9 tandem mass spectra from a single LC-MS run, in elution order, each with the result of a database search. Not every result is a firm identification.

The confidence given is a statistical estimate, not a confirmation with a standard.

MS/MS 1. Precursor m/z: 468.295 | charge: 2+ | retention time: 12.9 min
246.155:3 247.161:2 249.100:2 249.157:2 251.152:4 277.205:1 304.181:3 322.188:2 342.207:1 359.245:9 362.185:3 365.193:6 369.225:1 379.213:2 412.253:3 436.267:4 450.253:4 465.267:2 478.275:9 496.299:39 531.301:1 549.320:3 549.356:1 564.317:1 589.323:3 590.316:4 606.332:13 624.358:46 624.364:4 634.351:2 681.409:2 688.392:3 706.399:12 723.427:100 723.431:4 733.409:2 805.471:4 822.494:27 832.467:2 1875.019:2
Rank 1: IVVQHLAR (fairly confident, 95%)
Assigned peaks: 246.155: y2; 496.299: y4; 624.358: y5; 723.427: y6; 822.494: y7; 706.399: y6-NH3; 805.471: y7-NH3; 251.152: internal HL; 322.188: internal HLA; 365.193: internal VQH; 478.275: internal VQHL

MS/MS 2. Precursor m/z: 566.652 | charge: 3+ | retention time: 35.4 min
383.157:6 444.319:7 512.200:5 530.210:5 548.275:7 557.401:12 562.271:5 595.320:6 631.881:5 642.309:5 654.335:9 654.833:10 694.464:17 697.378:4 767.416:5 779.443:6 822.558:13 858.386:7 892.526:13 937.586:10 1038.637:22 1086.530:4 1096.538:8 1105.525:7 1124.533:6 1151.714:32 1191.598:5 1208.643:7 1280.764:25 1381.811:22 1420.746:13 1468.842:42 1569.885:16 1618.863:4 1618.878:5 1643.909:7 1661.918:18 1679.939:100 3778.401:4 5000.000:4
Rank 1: QTSTELTDKHIALLK (confident, 99%)
Assigned peaks: 444.319: y4; 557.401: y5; 694.464: y6; 822.558: y7; 937.586: y8; 1038.637: y9; 1151.714: y10; 1280.764: y11; 1381.811: y12; 1468.842: y13; 1569.885: y14; 631.881: y11-H2O^2; 530.210: b5-NH3; 642.309: b6-H2O; 858.386: b8-H2O; 1124.533: b10-NH3; 562.271: b10-H2O^2; 654.335: b12-H2O^2; 654.833: b12-NH3^2; 1420.746: b13-H2O; 767.416: b14-H2O^2

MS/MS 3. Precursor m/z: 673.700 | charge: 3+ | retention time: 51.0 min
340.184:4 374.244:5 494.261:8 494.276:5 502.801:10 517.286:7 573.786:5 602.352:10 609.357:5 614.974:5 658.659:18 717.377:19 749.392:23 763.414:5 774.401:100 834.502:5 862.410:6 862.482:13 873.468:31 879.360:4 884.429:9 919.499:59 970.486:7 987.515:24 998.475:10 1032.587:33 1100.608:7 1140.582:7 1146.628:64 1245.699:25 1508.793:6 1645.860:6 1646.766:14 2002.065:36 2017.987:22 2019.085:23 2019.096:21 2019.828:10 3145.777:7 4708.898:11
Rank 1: KIDHPSALGLNVGDDLQVK (confident, 99%)
Assigned peaks: 374.244: y3; 602.352: y5; 717.377: y6; 774.401: y7; 873.468: y8; 987.515: y9; 494.261: y9^2; 1100.608: y10; 763.414: y15^2; 494.276: b4; 749.392: b7; 862.482: b8; 919.499: b9; 1032.587: b10; 1146.628: b11; 1245.699: b12; 1645.860: b16; 970.486: y9-NH3; 1140.582: y11-NH3; 1508.793: y15-NH3; 340.184: b3-NH3; 2019.096: precursor

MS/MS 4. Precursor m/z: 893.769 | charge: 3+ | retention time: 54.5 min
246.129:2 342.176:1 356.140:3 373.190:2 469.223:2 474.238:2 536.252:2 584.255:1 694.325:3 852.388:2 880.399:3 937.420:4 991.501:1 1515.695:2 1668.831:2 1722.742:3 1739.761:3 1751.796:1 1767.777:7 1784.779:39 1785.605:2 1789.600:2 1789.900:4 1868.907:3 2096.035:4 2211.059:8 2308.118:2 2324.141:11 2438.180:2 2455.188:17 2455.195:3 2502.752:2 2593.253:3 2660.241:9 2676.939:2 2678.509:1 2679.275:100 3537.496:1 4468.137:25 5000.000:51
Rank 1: AHM[+15.9949]IDNIAEHLQQC[+57.0215]TDQDIVRR (fairly confident, 85%) or AH[+15.9949]MIDNIAEHLQQC[+57.0215]TDQDIVRR (doubtful, 5%)
The fragments leave the site open.
Assigned peaks for the leading candidate: 1668.831: y13; 1868.907: y15; 991.501: y16^2; 2096.035: y17; 2211.059: y18; 2324.141: y19; 356.140: b3; 469.223: b4; 584.255: b5; 2679.275: precursor

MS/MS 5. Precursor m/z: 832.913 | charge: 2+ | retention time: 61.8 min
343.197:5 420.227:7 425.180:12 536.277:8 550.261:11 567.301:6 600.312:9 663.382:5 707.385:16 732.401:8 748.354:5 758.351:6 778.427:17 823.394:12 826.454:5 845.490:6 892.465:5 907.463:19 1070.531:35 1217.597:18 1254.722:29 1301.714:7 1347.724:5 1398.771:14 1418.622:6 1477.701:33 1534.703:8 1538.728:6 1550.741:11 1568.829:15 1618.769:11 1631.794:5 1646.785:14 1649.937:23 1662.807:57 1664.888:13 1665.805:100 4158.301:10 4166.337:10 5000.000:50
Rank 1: VANYFYEAGLQAYR (fairly confident, 90%)
Assigned peaks: 707.385: y6; 778.427: y7; 907.463: y8; 1070.531: y9; 1217.597: y10; 758.351: b6; 425.180: internal NYF

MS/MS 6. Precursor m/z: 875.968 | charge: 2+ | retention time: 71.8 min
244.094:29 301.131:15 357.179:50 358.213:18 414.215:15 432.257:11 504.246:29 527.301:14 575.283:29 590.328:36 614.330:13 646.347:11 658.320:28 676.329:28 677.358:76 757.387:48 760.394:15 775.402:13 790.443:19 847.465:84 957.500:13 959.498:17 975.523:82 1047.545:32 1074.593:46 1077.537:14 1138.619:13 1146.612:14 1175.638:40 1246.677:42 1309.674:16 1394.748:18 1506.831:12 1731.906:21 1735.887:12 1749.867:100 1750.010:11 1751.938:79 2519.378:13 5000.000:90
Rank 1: DQLFATVQGISGTGSLR with an M+1 precursor (fairly confident, 90%)
Assigned peaks: 432.257: y4; 590.328: y6; 677.358: y7; 790.443: y8; 847.465: y9; 975.523: y10; 1074.593: y11; 1175.638: y12; 1246.677: y13; 1506.831: y15; 244.094: b2; 357.179: b3; 504.246: b4; 575.283: b5; 676.329: b6; 775.402: b7; 358.213: y3-NH3; 658.320: b6-H2O; 757.387: b7-H2O

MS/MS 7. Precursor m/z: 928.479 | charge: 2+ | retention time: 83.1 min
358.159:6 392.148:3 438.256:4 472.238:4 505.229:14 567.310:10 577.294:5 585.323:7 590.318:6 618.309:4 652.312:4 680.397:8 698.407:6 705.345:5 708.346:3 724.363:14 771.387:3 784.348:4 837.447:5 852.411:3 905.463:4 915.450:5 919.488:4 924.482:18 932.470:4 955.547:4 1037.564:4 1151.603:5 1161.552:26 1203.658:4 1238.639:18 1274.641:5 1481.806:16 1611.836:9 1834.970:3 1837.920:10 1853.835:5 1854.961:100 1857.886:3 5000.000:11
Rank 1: LDEFISNLSIFSQTNK (confident, 99%)
Assigned peaks: 577.294: y5; 724.363: y6; 837.447: y7; 924.482: y8; 1037.564: y9; 1151.603: y10; 1238.639: y11; 358.159: b3; 505.229: b4; 618.309: b5; 705.345: b6; 932.470: b8; 915.450: b8-NH3; 590.318: a5; 392.148: internal DEF

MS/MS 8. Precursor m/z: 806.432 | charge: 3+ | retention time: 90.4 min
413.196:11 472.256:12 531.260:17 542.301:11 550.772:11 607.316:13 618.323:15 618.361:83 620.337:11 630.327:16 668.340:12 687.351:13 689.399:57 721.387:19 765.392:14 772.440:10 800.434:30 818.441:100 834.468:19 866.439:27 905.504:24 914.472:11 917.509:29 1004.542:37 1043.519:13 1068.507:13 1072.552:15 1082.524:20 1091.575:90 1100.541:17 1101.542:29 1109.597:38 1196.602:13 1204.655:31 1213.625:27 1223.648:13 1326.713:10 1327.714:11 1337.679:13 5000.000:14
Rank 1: LQTGMVGINEGLISSVEAPFGGIK (confident, 99%)
Assigned peaks: 618.361: y6; 689.399: y7; 818.441: y8; 917.509: y9; 1004.542: y10; 1091.575: y11; 1204.655: y12; 531.260: b5; 630.327: b6; 687.351: b7; 800.434: b8; 914.472: b9; 1043.519: b10; 1100.541: b11; 1213.625: b12; 1326.713: b13; 1082.524: b11-H2O; 1196.602: b12-NH3; 772.440: a8; 1072.552: a11; 472.256: internal PFGGI; 1327.714: b13 isotope

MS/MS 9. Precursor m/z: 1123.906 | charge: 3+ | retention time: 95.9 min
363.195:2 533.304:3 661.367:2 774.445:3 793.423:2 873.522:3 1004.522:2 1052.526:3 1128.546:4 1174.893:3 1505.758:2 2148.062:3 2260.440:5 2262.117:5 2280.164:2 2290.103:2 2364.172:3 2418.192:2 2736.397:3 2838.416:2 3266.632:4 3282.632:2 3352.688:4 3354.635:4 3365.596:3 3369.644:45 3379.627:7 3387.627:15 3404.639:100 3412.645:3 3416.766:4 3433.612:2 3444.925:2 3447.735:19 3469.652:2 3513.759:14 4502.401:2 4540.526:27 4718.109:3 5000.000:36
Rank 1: RIELSFTGTPDSTVGLNVMEYDAVIQGLSTR (tentative, 60%) or something unlisted (tentative, 40%)
Assigned peaks: 363.195: y3; 533.304: y5; 661.367: y6; 774.445: y7; 873.522: y8; 2148.062: b20

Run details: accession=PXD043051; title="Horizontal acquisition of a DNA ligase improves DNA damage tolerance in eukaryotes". Taxonomy: Adineta vaga. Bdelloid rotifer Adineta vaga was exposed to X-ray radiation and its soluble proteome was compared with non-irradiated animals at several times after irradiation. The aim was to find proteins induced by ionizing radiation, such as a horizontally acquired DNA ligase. Experimental condition: material: whole animal soluble protein extract. The sample was digested using trypsin. Recorded on timsTOF Pro.